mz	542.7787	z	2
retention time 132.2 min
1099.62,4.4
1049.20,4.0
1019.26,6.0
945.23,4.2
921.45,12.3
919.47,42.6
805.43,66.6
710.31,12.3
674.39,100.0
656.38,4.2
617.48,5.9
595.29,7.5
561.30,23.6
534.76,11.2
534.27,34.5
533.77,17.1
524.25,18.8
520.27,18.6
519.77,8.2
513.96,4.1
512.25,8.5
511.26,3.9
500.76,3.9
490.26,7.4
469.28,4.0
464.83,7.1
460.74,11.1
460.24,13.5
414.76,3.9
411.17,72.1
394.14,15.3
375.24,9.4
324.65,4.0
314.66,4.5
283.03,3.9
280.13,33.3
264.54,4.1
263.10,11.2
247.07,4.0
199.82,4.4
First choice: KVFDAIMNF
Conf.: confident
Calculated mass: 1083.5423 Da | Protein match: Elongation factor 2 (EEF2, P13639) | Species: Homo sapiens
Ion assignments: 263.10 -> y2-17; 280.13 -> y2; 375.24 -> b3; 394.14 -> y3-17; 411.17 -> y3; 460.24 -> b8(2+); 490.26 -> b4; 524.25 -> y4; 533.77 -> p-18(2+); 534.27 -> p-17(2+); 561.30 -> b5; 595.29 -> y5; 656.38 -> b6-18; 674.39 -> b6; 710.31 -> y6; 805.43 -> b7; 919.47 -> b8

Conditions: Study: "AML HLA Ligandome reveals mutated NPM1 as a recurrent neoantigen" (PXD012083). The biological source of the sample is Homo sapiens. Sample conditions: material: peripheral blood mononuclear cells; clinical group: acute myeloid leukemia; extract: HLA-bound peptides (immunoprecipitation). Was there a digestion step? No, the peptides were measured without protease treatment. Precursors were fragmented using CID.